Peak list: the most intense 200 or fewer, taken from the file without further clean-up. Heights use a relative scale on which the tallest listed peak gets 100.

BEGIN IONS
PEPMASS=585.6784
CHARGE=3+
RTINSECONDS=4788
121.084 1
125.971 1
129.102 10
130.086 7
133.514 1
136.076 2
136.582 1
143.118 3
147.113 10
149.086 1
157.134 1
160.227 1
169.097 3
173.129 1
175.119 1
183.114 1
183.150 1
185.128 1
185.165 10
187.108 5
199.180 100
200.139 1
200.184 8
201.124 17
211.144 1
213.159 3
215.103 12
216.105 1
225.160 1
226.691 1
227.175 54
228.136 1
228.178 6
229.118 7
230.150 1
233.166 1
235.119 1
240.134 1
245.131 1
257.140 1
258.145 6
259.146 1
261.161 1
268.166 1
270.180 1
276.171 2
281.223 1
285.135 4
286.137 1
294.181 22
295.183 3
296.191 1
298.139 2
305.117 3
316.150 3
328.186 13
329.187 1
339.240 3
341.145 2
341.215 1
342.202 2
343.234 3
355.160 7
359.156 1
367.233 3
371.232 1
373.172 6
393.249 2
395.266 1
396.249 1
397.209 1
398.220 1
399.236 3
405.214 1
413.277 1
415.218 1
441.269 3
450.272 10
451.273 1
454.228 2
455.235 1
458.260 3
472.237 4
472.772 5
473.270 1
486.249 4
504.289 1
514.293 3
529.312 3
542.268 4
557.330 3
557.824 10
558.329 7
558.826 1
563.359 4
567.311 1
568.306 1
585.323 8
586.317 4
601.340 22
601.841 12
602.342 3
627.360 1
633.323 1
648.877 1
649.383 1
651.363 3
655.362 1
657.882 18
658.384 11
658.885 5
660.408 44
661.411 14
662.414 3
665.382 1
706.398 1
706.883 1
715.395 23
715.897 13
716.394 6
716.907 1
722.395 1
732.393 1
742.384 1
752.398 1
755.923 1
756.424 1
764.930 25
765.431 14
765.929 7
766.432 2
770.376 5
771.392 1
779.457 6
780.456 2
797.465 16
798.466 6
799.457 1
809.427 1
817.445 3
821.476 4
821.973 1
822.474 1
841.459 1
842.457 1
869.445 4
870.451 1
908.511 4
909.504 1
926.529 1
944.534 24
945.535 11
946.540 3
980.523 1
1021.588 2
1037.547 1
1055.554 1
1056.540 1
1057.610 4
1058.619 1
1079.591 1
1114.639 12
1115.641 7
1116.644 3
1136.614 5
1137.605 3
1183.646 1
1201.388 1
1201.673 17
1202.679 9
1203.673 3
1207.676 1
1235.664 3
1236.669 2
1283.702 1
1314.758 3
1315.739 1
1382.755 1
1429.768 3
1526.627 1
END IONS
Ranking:
#1 LLVDLSGIFHPIGVFK | confident
Modified residues: none; Elemental formula: C86H135N19O20; Precursor error: +0.2 ppm; Matched intensity: 82%; Bonds covered: 15 of 15; Protein: Nuclear pore membrane glycoprotein 210 (PSYICH_LOCUS1502, A0A9P0G5D1); Location: 1207-1222; Residues whose order the peaks leave open: none
Fragment matches: 129.102 y(1)-H2O, 130.086 y(1)-NH3, 147.113 y(1), 173.129 LS-CO internal, 183.114 LS-H2O internal, 183.150 PI-CO internal, 185.165 LV-CO internal, 187.108 VD-CO internal, 199.180 a(2), 200.184 a(2) isotope, 201.124 LS internal, 211.144 PI internal, 213.159 LV internal, 215.103 VD internal, 216.105 VD internal isotope, 227.175 b(2), 228.178 b(2) isotope, 229.118 DL internal, 233.166 IF-CO internal, 235.119 HP internal, 240.134 LSG-H2O internal, 257.140 FH-CO internal, 258.145 LSG internal, 259.146 LSG internal isotope, 261.161 IF internal, 268.166 PIG internal, 270.180 IGV internal, 276.171 y(2)-H2O, 285.135 FH internal, 286.137 FH internal isotope, 294.181 y(2), 295.183 y(2) isotope, 298.139 DLS-H2O internal, 316.150 DLS internal, 328.186 LVD internal, 329.187 LVD internal isotope, 367.233 PIGV internal, 371.232 LSGI internal, 373.172 DLSG internal, 393.249 y(3), 398.220 IFH internal, 399.236 y(7)^2, 405.214 SGIF internal, 413.277 a(4), 415.218 VDLS internal, 441.269 b(4), 450.272 y(4), 451.273 y(4) isotope, 472.772 y(8)^2, 473.270 y(8)^2 isotope, 529.312 y(9)^2, 557.824 y(10)^2, 558.329 y(10)^2 isotope, 558.826 y(10)^2 2nd isotope, 563.359 y(5), 601.340 y(11)^2, 601.841 y(11)^2 isotope, 602.342 y(11)^2 2nd isotope, 648.877 y(12)-H2O^2, 649.383 y(12)-H2O^2 isotope, 657.882 y(12)^2, 658.384 y(12)^2 isotope, 658.885 y(12)^2 2nd isotope, 660.408 y(6), 661.411 y(6) isotope, 662.414 y(6) 2nd isotope, 706.883 y(13)-NH3^2, 715.395 y(13)^2, 715.897 y(13)^2 isotope, 716.394 y(13)^2 2nd isotope, 755.923 y(14)-H2O^2, 756.424 y(14)-H2O^2 isotope, 764.930 y(14)^2, 765.431 y(14)^2 isotope, 765.929 y(14)^2 2nd isotope, 766.432 y(14)^2 3rd isotope, 797.465 y(7), 798.466 y(7) isotope, 821.476 y(15)^2, 821.973 y(15)^2 isotope, 822.474 y(15)^2 2nd isotope, 944.534 y(8), 945.535 y(8) isotope, 946.540 y(8) 2nd isotope, 1057.610 y(9), 1058.619 y(9) isotope, 1114.639 y(10), 1115.641 y(10) isotope, 1116.644 y(10) 2nd isotope, 1201.673 y(11), 1202.679 y(11) isotope, 1203.673 y(11) 2nd isotope, 1314.758 y(12)

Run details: Taxon: Psylliodes chrysocephalus. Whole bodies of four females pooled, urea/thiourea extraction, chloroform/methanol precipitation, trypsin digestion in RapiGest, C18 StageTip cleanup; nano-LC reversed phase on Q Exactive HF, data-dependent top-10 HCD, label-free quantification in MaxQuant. Recorded for this sample: material: whole body, adult females (pool of 4). Proteolysis was carried out with trypsin. Fragmentation | HCD.